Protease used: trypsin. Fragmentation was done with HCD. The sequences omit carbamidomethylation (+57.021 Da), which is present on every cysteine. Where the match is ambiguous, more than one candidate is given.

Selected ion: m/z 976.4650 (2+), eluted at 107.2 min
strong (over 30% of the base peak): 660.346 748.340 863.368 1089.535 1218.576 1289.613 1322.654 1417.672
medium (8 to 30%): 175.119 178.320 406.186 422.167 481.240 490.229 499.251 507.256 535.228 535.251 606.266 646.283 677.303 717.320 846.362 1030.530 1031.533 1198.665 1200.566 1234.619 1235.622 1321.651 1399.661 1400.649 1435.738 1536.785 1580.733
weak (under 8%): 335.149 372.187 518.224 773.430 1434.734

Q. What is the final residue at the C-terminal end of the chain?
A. Arginine, symbol R.

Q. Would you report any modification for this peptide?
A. No, there is none to report.

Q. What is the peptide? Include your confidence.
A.
1. LGSNYQAELLDAAAEACR, probability 99%

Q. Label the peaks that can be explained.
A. y12 = 1289.613; y8 = 863.368; y11 = 1218.576; y10 = 1089.535; y7 = 748.340; y6 = 677.303; y5 = 606.266; y3 = 406.186; y14 = 1580.733; b6-17 = 646.283; y4 = 535.228; b5 = 535.251; a5 = 507.256; b8-17 = 846.362; b7-17 = 717.320; y11-18 = 1200.566; int. GSNY = 422.167; y1 = 175.119; b5-17 = 518.224; b4 = 372.187; y2 = 335.149
Likely also present: SLNTTISGFEQLPPQYR, 2+, precursor 976.00. Ions: y5 = 660.346; y6 = 773.430; y8 = 1030.530; y10 = 1234.619; y11 = 1321.651; y12 = 1434.734